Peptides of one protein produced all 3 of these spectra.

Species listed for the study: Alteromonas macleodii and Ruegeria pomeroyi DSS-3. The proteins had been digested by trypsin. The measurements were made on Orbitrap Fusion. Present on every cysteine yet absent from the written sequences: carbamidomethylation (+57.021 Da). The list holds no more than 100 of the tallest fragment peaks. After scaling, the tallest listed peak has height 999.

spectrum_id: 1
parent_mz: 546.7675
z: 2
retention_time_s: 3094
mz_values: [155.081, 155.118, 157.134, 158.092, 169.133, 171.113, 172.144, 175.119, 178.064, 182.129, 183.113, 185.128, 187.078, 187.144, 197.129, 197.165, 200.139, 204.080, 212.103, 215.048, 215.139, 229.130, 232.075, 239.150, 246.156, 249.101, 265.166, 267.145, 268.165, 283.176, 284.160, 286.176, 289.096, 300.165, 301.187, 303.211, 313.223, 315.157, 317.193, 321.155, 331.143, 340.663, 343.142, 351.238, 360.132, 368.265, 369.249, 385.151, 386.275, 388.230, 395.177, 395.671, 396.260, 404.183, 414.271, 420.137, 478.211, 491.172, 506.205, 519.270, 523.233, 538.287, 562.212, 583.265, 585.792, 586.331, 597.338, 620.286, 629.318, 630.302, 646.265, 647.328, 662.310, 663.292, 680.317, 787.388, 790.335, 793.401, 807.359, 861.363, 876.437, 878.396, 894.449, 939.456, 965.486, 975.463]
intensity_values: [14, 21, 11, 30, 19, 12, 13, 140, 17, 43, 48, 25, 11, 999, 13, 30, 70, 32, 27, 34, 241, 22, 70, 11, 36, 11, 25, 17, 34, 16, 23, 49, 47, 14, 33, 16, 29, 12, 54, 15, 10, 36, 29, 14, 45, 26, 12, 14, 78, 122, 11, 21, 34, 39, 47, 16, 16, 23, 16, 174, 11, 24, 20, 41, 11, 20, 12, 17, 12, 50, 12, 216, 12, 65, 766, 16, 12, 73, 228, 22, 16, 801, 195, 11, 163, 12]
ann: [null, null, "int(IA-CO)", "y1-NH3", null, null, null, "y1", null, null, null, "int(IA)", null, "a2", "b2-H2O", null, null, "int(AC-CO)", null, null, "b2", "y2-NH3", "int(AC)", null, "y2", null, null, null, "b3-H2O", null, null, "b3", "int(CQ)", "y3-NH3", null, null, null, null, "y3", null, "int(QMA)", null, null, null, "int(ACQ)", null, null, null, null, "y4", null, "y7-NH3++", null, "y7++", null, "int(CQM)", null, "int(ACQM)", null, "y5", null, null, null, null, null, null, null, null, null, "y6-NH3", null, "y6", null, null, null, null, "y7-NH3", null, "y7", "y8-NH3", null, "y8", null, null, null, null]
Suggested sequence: TIACQMAAAR (confidence 0.99)
Apparently also in the isolation window: KATIPGGMYR (2+, m/z 547.29): b2 200.139, b3 301.187, b4 414.271, y5 583.265, y6 680.317, y7 793.401, y8 894.449, y9 965.486

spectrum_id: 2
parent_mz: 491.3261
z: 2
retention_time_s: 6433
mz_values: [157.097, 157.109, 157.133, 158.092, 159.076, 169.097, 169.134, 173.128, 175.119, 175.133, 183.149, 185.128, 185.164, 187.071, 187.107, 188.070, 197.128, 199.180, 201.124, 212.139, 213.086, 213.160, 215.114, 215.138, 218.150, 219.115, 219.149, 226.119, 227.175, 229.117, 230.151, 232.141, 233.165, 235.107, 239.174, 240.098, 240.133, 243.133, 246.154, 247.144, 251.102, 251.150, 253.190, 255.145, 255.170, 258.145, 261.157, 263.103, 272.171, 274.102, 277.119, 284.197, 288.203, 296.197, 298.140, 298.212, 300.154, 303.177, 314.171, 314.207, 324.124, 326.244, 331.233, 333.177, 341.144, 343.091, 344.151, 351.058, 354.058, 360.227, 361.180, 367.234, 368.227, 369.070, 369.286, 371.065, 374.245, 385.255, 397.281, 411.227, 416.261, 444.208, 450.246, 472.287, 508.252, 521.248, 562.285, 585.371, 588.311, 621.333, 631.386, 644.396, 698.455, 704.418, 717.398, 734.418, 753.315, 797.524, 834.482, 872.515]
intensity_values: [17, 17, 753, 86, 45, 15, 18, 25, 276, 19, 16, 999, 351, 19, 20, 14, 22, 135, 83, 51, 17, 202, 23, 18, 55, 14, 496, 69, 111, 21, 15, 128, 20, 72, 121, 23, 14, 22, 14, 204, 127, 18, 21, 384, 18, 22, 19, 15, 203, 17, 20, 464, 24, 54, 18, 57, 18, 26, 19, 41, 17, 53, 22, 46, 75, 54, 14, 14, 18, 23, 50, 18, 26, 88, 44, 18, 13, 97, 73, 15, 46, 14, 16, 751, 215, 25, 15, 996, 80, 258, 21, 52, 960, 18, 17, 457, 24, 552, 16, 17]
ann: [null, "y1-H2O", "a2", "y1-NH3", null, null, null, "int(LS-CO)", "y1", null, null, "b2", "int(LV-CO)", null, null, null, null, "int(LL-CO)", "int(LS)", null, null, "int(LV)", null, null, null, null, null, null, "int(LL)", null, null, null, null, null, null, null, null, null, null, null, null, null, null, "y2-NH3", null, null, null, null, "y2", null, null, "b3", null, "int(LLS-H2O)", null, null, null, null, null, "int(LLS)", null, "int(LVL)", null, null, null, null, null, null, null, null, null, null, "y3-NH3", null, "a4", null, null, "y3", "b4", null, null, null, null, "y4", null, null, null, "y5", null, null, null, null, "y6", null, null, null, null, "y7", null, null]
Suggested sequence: ALVLLSLPR (confidence 0.99)

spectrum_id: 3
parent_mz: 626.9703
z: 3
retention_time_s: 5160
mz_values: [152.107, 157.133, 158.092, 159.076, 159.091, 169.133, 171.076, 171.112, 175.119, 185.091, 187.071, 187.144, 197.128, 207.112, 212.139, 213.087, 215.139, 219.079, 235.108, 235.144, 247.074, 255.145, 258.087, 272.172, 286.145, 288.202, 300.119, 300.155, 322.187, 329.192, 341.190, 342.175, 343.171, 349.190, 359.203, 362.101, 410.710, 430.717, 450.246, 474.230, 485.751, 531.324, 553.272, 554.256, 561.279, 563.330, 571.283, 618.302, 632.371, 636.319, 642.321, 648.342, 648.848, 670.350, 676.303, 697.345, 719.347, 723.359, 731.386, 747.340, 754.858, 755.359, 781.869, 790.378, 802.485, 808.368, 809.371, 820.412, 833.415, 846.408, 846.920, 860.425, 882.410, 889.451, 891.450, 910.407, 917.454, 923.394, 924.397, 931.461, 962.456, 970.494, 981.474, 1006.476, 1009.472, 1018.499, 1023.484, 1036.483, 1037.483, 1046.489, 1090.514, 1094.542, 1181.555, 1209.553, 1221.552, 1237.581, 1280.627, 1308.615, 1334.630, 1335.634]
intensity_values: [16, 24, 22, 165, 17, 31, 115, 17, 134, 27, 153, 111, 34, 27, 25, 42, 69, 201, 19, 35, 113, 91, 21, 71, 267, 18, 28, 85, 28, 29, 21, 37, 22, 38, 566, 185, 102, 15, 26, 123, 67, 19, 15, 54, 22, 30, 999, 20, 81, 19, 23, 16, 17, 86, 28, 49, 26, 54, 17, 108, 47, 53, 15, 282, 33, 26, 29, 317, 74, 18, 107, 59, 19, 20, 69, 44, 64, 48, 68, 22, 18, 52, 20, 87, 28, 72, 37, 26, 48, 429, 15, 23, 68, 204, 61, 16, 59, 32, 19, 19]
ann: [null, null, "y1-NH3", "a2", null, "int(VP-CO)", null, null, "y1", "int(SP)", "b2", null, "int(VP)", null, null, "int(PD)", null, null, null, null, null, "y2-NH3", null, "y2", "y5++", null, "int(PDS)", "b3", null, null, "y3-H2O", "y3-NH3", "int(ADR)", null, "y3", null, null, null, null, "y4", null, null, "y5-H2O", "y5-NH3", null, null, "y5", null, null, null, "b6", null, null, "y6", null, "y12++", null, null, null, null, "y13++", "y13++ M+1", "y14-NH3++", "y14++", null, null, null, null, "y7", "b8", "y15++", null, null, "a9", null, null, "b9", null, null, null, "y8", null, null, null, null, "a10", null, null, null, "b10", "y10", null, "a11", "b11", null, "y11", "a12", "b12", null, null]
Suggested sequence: DAIADRFGAEYVPDSPR (confidence 0.99)

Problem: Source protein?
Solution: DNA topoisomerase 1 (topA, Q5LNX4, Ruegeria pomeroyi).

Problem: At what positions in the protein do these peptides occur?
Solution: DAIADRFGAEYVPDSPR (314-330), TIACQMAAAR (376-385), ALVLLSLPR (722-730).

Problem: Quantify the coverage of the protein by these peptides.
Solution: The sequence coverage is 36 of 880 residues, equal to 4%.